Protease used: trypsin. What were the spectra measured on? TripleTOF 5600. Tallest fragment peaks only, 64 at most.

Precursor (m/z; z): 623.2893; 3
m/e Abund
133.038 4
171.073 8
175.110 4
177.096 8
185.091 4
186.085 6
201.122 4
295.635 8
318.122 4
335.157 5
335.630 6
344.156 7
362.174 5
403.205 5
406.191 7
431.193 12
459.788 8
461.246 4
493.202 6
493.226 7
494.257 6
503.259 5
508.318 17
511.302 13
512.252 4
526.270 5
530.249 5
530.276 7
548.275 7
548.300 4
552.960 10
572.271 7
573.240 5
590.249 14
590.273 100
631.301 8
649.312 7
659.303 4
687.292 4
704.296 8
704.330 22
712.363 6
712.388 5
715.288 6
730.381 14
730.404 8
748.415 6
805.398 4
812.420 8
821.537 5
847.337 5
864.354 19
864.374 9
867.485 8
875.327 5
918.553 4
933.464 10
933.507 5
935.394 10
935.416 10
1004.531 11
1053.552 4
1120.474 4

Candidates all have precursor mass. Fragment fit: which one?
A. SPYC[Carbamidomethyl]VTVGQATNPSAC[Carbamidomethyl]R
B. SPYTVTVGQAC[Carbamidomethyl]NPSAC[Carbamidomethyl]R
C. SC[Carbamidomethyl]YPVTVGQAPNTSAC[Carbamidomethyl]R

B, namely SPYTVTVGQAC[Carbamidomethyl]NPSAC[Carbamidomethyl]R.

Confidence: 99%
Peak assignments:
185.09	b_2
295.64	y_5^2
318.12	y_2-NH3
362.17	internal PYT
406.19	y_3
431.19	b_4-H2O
493.23	y_4
548.28	b_5
572.27	y_5-H2O
573.24	y_5-NH3
590.27	y_5
631.30	b_6-H2O
649.31	b_6
687.29	y_6-NH3
730.38	b_7-H2O
805.40	b_8
864.35	y_7
933.46	b_9
935.39	y_8
1120.47	y_10